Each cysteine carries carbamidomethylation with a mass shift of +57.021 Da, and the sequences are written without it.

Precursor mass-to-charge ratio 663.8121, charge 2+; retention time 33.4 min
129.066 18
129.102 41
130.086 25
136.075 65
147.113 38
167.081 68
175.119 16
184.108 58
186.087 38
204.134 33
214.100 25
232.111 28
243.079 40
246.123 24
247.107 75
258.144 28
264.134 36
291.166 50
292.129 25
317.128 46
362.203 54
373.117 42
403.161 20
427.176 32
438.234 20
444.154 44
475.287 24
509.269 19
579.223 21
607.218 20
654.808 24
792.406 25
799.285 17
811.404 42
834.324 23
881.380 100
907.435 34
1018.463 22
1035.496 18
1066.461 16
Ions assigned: 147.113 is y1, 204.134 is y2, 291.166 is y3, 362.203 is y4, 475.287 is y5, 792.406 is y8, 907.435 is y9, 1035.496 is y10, 292.129 is b2, 129.102 is y1-H2O, 130.086 is y1-NH3, 403.161 is b3-NH3, 834.324 is b7-H2O, 264.134 is a2, 654.808 is parent-H2O++, 136.075 is Y immonium
Likeliest peptide: QYQDSTEIASGK, 0.99
PTMs: none | Elemental formula: C55H87N15O23 | Calculated mass: 1325.6099 Da | Mass error: -0.2 ppm | Bond coverage: 8 of 11 | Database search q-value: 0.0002 | Organism: Homo sapiens | Neutral mass: 1325.610 Da
Another precursor seems to contribute: QMGQPCDAYQK (2+), giving 317.128 is b3, 438.234 is y3, 509.269 is y4, 881.380 is y7, 1066.461 is y9

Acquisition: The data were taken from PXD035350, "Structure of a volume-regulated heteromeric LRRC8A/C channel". Organisms in this study: Homo sapiens and Mus musculus. Proteins were cut into peptides with trypsin. Note that the instrument was Orbitrap Exploris 480.